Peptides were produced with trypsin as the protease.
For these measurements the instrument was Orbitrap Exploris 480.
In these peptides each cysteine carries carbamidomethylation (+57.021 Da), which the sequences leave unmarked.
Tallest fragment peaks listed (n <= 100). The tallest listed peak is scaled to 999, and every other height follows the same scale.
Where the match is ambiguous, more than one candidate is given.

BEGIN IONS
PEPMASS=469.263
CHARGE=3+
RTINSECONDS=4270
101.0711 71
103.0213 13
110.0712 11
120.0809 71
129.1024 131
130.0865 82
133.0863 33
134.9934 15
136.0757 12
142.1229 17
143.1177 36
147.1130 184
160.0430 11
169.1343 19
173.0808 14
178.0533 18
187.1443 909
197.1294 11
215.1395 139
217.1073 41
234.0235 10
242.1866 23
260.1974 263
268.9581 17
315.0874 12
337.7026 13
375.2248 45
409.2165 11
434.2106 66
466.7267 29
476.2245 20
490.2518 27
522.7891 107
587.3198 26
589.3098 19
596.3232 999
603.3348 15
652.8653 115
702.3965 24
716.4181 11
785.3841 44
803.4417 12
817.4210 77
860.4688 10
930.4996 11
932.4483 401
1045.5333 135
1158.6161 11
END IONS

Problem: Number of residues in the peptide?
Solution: Residues: 12.

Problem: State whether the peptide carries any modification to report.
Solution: No.

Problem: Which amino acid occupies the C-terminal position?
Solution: That is lysine (K).

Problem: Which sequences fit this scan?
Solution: TLFGRDLLDDLK (secure, 99%)

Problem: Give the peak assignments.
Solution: immonium F (120.0809), y1-H2O (129.1024), y1-NH3 (130.0865), y1 (147.1130), a2 (187.1443), b2-H2O (197.1294), b2 (215.1395), y2-H2O (242.1866), y2 (260.1974), y3 (375.2248), internal-FGRD (476.2245), y4 (490.2518), y9++ (522.7891), y10-H2O++ (587.3198), y10++ (596.3232), y5 (603.3348), y11++ (652.8653), y6 (716.4181), b7 (803.4417)

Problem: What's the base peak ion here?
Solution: m/z 596.3232 is identified as y10++, representing the last 10 residues (FGRDLLDDLK), charge 2+.

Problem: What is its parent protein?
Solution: Annexin A5 (ANXA5, P08758), residues 59 to 70.